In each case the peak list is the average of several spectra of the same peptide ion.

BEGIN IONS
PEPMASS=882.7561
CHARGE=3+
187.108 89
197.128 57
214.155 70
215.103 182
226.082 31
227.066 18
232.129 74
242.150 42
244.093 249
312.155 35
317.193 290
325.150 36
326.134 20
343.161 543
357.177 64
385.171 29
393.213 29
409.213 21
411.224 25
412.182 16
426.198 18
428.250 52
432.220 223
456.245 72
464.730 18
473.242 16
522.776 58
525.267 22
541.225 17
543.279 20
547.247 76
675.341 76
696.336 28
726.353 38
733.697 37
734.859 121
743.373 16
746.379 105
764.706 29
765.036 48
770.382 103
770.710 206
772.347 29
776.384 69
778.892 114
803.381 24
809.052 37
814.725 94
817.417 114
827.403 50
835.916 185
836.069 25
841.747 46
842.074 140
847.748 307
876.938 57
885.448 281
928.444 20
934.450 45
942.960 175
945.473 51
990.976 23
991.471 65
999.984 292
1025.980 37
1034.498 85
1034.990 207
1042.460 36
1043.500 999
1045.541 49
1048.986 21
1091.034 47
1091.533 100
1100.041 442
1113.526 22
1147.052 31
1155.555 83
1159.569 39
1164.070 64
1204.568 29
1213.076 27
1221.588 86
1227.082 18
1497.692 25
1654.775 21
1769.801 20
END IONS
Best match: VDQLSNDVNAM[Carbamidomethyl]RSDVQAAKDDAAR
Reliability: 95%
Modified residues: carbamidomethylation on M11; Formula: C105H176N36O42S; Cleavages seen: 14 of 23; Source protein: Major outer membrane lipoprotein Lpp (lpp, P69776); Residues: 41-64; Taxon: Escherichia coli; Order taken from the database: V1-D2, N6-D7, V8-S13, A22-R24
What each peak is: 343.161 = b3, 317.193 = y3, 432.220 = y4, 215.103 = b2, 817.417 = y8, 746.379 = y7, 187.108 = a2, 675.341 = y6, 547.247 = y5, 456.245 = b4, 357.177 = internal-DQL, 522.776 = y10(2+), 428.250 = a4, 945.473 = y9, 1159.569 = y11, 325.150 = b3-H2O, 772.347 = b7, 525.267 = b5-H2O, 409.213 = y8(2+), 326.134 = b3-NH3, 543.279 = b5, 928.444 = y9-NH3, 464.730 = y9-NH3(2+), 473.242 = y9(2+)

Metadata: Source species: Escherichia coli. MS/MS fragmentation: HCD.